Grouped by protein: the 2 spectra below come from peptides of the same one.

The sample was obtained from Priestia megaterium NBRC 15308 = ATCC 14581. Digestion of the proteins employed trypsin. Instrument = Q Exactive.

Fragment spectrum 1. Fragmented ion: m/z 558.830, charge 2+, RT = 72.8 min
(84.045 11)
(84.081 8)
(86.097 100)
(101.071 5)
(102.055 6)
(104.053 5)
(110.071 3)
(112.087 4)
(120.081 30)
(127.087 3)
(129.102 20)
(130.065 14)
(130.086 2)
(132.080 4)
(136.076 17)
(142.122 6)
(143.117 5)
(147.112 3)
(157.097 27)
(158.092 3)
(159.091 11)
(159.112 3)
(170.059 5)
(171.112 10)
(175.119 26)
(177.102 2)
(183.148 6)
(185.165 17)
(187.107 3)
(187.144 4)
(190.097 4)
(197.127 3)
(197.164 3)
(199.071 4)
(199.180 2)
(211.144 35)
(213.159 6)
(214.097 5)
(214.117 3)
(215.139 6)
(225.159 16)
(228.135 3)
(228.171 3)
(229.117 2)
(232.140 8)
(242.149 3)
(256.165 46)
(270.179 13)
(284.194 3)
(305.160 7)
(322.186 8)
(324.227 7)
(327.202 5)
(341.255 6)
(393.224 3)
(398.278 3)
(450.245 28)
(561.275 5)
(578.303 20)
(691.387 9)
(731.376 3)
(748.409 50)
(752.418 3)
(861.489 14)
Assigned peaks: 175.119: y1, 322.186: y2, 393.224: y3, 450.245: y4, 578.303: y5, 691.387: y6, 748.409: y7, 861.489: y8, 157.097: b2, 256.165: b3, 158.092: y1-NH3, 305.160: y2-NH3, 561.275: y5-NH3, 731.376: y7-NH3, 129.102: a2, 228.171: a3, 143.117: LG-CO internal, 171.112: LG internal, 185.165: VL-CO internal, 213.159: VL internal, 242.149: LQ internal, 270.179: GVL internal, 284.194: LGL internal, 327.202: GVLG internal, 84.045: Imm-Q-NH3, 86.097: Imm-L/I, 101.071: Imm-Q, 112.087: Imm-R-NH3, 120.081: Imm-F
Sequence: VGVLGLQGAFR
Certainty: very high

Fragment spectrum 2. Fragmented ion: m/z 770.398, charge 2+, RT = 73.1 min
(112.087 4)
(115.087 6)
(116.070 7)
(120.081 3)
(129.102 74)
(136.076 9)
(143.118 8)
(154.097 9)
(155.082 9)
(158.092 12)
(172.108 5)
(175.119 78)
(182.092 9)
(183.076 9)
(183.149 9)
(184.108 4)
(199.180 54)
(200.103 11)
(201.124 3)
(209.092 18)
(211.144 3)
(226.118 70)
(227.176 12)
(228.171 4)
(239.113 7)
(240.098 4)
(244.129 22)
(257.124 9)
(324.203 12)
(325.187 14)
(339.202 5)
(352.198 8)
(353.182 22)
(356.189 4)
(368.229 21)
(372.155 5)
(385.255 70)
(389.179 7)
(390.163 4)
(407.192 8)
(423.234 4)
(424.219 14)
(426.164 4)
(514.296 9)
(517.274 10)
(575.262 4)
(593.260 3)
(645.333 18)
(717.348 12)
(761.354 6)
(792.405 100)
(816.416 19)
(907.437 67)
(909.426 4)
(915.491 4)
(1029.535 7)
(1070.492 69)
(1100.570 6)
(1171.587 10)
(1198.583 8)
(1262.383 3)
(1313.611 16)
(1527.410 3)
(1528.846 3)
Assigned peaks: 175.119: y1, 385.255: y3, 514.296: y4, 645.333: y5, 792.405: y6, 907.437: y7, 1070.492: y8, 1198.583: y9, 1313.611: y10, 227.176: b2, 158.092: y1-NH3, 368.229: y3-NH3, 199.180: a2, 183.149: PL-CO internal, 211.144: PL internal, 244.129: DK internal, 407.192: DKY internal, 426.164: YDF internal, 112.087: Imm-R-NH3, 120.081: Imm-F, 136.076: Imm-Y
Sequence: LIDKYDFMEPLR
Certainty: very high

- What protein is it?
  Pyridoxal 5'-phosphate synthase subunit PdxT (pdxT, A0A0B6APK0).

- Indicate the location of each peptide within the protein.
  VGVLGLQGAFR (4-14), LIDKYDFMEPLR (55-66).

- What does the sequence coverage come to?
  In residues: 23 of 195, or 12%.